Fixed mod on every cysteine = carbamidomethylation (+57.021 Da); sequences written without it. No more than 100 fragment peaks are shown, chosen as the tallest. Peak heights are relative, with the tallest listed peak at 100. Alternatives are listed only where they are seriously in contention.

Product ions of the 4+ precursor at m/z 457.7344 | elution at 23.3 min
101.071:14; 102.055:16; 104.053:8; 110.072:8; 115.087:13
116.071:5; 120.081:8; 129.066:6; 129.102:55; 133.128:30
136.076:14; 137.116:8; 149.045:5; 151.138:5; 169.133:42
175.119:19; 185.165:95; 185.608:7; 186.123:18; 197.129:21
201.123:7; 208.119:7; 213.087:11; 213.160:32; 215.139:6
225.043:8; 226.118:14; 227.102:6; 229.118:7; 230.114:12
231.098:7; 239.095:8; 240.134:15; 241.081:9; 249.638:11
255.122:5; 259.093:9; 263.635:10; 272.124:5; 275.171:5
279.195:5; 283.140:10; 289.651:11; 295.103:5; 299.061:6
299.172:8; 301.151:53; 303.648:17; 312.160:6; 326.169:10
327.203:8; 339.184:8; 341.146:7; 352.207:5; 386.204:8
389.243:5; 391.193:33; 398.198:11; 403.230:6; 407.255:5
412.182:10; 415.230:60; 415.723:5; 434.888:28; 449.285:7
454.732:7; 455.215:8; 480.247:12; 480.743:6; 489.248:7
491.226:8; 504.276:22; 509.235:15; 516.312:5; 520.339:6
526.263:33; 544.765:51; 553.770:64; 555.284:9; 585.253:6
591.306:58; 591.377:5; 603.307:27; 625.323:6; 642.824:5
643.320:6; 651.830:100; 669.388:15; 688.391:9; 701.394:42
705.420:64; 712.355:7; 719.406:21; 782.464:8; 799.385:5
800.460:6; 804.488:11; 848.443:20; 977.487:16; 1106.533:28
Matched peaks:
101.071 imm(Q)
102.055 imm(E)
169.133 int PV-CO
175.119 y1
186.123 b2
197.129 int PV
201.123 int SI
213.087 int DP
226.118 int PQ
229.118 int VE
231.098 int EE-CO
241.081 int EE-H2O
255.122 b5-NH3++
259.093 int EE
263.635 b5++
283.140 b3-H2O
301.151 b3
303.648 b6-NH3++
312.160 b6++
326.169 int PVE
341.146 int DPQ
391.193 y3
398.198 b4
415.723 y7-H2O++
434.888 y11+++
455.215 int PVEE
480.247 y8-H2O++
480.743 y8-NH3++
489.248 y8++
504.276 y4
509.235 b5-NH3
526.263 b5
544.765 y9-H2O++
553.770 y9++
591.306 y5
603.307 y10++
642.824 y11-H2O++
643.320 y11-NH3++
651.830 y11++
701.394 y6-H2O
712.355 int PVEEEK
719.406 y6
848.443 y7
977.487 y8
1106.533 y9
Assignment: GKDPQPVEEEKSISER - firm
Calculated mass: 1826.9010 Da
Cleavages seen: 13 of 15
Protein: Small integral membrane protein 12 (SMIM12, Q96EX1)
Protein's organism: Homo sapiens

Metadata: The material is from Homo sapiens. Proteins were cut into peptides with trypsin. Fragment ions were generated by HCD.